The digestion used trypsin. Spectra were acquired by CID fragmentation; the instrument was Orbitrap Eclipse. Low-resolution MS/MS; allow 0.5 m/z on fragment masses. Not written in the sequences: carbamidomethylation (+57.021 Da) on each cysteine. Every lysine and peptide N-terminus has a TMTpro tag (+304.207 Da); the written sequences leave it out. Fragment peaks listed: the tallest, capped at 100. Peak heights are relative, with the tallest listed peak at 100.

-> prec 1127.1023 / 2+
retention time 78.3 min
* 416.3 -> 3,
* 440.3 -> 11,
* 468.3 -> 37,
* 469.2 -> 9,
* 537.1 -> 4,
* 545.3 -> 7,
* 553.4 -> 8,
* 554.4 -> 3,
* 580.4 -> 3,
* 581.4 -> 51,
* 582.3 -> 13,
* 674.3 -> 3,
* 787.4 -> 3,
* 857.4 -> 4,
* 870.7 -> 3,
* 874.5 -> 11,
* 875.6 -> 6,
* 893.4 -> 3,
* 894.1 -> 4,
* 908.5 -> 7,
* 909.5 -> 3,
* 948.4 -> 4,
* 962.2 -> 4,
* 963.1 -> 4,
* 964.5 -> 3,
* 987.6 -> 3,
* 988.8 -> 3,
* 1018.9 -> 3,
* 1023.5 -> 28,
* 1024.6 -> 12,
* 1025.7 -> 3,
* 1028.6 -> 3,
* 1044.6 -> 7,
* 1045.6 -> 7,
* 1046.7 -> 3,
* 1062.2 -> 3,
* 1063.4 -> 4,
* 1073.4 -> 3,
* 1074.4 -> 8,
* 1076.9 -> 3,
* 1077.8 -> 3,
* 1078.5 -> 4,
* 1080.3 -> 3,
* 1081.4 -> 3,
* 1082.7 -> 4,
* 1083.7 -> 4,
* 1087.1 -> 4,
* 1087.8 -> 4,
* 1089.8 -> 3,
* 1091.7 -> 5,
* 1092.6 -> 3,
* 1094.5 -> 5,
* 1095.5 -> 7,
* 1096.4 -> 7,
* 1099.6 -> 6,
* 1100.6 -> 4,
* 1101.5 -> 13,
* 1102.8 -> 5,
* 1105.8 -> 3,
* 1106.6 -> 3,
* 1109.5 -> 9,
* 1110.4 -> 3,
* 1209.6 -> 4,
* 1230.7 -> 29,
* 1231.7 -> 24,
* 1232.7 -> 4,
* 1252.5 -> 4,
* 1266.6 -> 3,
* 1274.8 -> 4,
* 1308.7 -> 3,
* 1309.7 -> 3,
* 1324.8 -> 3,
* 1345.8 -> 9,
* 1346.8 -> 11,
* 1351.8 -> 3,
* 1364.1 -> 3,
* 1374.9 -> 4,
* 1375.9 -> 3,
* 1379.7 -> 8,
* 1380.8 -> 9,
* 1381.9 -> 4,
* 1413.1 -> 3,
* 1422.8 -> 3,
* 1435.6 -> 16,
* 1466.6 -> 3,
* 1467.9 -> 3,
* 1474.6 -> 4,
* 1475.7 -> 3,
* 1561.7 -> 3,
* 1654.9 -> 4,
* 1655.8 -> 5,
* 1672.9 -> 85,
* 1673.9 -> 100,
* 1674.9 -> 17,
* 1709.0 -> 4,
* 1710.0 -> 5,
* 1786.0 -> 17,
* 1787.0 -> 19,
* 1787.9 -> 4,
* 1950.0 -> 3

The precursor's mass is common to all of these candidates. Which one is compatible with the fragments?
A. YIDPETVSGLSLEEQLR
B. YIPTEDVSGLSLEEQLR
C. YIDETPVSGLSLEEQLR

Answer: B
The b and y ion matches total 19 for A, 22 for B and 19 for C.

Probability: 98%
Fragment annotation: 416.3 -> y3, 545.3 -> y4, 674.3 -> y5, 787.4 -> y6, 874.5 -> y7, 987.6 -> y8, 1044.6 -> y9, 1230.7 -> y11, 1345.8 -> y12, 1672.9 -> y15, 1786.0 -> y16, 468.3 -> b1, 581.4 -> b2, 908.5 -> b5, 1023.5 -> b6, 1209.6 -> b8, 1266.6 -> b9, 1379.7 -> b10, 1709.0 -> b13, 857.4 -> y7-NH3, 1654.9 -> y15-H2O, 1655.8 -> y15-NH3, 440.3 -> a1, 553.4 -> a2, 469.2 -> b1 M+1, 582.3 -> b2 M+1, 875.6 -> y7 M+1, 909.5 -> b5 M+1, 988.8 -> y8 M+1, 1024.6 -> b6 M+1, 1231.7 -> y11 M+1, 1673.9 -> y15 M+1, 1710.0 -> b13 M+1, 1787.0 -> y16 M+1